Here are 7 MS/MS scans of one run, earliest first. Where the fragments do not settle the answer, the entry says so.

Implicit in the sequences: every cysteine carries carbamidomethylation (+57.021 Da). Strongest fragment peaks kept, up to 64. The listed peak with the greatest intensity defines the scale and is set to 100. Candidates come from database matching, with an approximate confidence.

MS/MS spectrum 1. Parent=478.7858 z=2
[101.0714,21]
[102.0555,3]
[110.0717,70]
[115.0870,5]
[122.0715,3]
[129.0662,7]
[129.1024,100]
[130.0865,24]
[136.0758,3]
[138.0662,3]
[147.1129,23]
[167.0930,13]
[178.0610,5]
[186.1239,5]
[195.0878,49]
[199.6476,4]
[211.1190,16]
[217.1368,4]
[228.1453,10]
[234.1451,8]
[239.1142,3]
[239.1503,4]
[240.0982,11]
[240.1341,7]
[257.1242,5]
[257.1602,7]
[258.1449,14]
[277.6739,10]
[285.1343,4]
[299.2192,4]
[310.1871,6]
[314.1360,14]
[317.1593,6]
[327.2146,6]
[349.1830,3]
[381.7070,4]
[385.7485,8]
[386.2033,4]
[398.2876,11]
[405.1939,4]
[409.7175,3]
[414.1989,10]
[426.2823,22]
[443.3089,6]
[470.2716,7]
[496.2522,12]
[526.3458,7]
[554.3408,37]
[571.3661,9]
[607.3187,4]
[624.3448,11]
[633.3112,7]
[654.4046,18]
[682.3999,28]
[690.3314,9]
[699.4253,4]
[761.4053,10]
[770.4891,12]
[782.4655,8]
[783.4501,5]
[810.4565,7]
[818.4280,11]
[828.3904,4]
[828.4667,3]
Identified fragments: 147.1129 [y1], 228.1453 [b2], 327.2146 [b3], 426.2823 [b4], 554.3408 [b5], 277.6739 [b5++], 682.3999 [b6], 810.4565 [b7], 129.1024 [y1-H2O], 130.0865 [y1-NH3], 257.1602 [y2-H2O], 258.1449 [y2-NH3], 386.2033 [y3-NH3], 211.1190 [b2-NH3], 310.1871 [b3-NH3], 299.2192 [a3], 398.2876 [a4], 526.3458 [a5], 654.4046 [a6], 782.4655 [a7], 470.2716 [prec-NH3++], 101.0714 [imm(Q)]
Possible sequences:
  ARVVQQQK [90%]
Intensity explained: 51%
Cleavages seen: 6 of 7
Residues the ladder does not order: A1-R2

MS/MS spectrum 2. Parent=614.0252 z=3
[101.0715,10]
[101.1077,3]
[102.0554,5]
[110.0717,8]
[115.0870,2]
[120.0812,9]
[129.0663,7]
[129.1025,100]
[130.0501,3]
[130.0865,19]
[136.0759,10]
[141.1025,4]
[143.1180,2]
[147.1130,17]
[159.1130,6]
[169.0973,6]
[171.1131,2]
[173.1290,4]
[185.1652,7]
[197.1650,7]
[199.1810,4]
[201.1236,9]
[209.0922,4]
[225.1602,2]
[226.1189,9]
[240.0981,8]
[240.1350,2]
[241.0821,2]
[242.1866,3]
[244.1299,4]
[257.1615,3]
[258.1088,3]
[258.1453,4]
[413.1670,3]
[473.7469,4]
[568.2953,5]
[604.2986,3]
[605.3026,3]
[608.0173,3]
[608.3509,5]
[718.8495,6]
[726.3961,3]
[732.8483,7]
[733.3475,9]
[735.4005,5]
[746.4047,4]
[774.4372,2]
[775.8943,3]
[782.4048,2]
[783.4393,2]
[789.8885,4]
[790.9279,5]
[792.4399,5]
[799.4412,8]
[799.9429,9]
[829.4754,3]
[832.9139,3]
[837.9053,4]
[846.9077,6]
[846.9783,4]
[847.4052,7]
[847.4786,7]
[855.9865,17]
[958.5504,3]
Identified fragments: -
Possible sequences: unknown

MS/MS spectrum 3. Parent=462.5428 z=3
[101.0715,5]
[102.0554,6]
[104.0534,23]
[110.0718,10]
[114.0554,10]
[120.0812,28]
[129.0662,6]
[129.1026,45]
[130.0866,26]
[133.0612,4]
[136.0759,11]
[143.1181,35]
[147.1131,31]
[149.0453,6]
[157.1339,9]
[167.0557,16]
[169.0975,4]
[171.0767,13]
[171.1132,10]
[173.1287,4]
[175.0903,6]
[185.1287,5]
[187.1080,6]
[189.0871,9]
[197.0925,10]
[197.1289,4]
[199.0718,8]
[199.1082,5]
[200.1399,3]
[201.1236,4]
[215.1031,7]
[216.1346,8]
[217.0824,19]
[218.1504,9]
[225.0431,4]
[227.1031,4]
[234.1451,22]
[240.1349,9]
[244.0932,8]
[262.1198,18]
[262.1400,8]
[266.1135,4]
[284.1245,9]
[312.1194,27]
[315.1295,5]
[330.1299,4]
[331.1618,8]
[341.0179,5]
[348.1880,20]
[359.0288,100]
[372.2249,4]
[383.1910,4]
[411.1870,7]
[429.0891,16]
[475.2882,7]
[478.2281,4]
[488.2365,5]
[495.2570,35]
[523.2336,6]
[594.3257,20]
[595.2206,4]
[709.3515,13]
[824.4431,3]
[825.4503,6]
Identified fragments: -
Possible sequences: no peptide assigned

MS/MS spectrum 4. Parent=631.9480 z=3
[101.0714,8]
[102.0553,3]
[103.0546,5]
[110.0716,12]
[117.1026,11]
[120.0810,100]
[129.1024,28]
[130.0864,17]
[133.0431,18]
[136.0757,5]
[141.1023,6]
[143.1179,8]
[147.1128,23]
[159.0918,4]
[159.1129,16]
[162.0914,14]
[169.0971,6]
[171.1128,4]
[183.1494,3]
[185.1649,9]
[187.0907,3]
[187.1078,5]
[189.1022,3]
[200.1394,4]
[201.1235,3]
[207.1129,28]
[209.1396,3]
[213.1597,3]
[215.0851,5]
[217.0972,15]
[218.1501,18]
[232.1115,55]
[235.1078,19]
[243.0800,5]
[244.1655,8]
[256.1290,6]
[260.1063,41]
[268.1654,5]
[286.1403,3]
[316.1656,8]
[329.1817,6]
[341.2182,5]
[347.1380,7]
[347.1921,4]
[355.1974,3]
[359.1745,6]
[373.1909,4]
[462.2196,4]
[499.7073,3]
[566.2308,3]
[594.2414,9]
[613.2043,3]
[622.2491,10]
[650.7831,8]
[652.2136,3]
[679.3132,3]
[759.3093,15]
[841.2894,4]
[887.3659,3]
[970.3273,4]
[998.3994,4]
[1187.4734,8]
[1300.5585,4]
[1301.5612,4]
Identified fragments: -
Possible sequences: not identified

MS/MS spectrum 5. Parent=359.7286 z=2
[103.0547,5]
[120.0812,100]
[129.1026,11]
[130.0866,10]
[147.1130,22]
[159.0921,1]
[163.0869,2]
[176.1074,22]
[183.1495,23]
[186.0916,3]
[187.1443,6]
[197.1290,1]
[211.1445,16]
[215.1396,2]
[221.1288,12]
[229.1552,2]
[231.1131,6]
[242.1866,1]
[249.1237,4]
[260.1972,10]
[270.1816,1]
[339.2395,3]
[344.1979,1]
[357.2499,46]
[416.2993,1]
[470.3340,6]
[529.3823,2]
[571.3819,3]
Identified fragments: -
Possible sequences: unassigned

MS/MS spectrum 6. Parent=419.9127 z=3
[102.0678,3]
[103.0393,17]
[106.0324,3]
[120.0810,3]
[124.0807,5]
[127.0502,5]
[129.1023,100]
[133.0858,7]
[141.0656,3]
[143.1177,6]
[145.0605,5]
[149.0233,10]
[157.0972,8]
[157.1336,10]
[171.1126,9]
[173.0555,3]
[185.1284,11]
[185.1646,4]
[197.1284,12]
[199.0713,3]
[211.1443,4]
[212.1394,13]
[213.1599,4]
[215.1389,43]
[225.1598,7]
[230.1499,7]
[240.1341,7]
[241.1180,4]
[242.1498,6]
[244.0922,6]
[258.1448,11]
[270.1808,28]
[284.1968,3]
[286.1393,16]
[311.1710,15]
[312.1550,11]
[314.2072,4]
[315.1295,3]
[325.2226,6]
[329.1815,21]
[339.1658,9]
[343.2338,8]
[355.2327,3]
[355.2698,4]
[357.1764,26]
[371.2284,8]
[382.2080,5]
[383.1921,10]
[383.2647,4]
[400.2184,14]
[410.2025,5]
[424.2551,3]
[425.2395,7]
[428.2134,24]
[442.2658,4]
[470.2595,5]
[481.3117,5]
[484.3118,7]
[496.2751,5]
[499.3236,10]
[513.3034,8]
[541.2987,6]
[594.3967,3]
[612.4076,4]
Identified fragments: -
Possible sequences: no peptide assigned

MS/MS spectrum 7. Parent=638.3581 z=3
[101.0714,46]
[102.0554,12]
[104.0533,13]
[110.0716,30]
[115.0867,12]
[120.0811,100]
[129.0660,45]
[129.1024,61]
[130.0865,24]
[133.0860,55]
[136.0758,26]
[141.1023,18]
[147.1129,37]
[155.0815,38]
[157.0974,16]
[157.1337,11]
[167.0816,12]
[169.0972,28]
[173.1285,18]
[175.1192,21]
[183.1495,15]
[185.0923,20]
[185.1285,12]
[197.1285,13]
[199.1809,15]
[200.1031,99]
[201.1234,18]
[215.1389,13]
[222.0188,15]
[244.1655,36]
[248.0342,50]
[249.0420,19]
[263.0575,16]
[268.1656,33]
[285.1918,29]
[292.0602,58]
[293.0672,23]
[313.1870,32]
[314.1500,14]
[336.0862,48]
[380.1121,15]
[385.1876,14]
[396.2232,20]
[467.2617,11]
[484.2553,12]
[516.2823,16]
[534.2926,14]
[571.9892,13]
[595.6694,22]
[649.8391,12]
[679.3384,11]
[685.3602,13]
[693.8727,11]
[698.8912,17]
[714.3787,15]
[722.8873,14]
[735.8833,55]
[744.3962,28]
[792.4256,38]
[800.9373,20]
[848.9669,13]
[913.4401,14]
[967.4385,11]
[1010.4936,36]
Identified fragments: 175.1192 [y1], 693.8727 [y12++], 744.3962 [y13++], 800.9373 [y14++], 571.9892 [y15+++], 595.6694 [y16+++], 129.0660 [b2], 200.1031 [b3], 313.1870 [b4], 649.8391 [y11-NH3++], 685.3602 [y12-NH3++], 735.8833 [y13-NH3++], 792.4256 [y14-NH3++], 848.9669 [y15-NH3++], 534.2926 [b11-NH3++], 101.0714 [a2], 285.1918 [a4], 102.0554 [imm(E)]
Possible sequences:
  GAALITAVACRIREAGQR [70%]

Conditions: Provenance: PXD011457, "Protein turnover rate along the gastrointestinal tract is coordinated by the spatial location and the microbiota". Sampled organism(s): Mus musculus. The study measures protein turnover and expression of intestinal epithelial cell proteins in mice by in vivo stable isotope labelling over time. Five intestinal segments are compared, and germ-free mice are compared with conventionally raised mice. Recorded for this sample: fraction: SAX fraction pH 11. Digestion protease: trypsin. Ion dissociation was performed by HCD.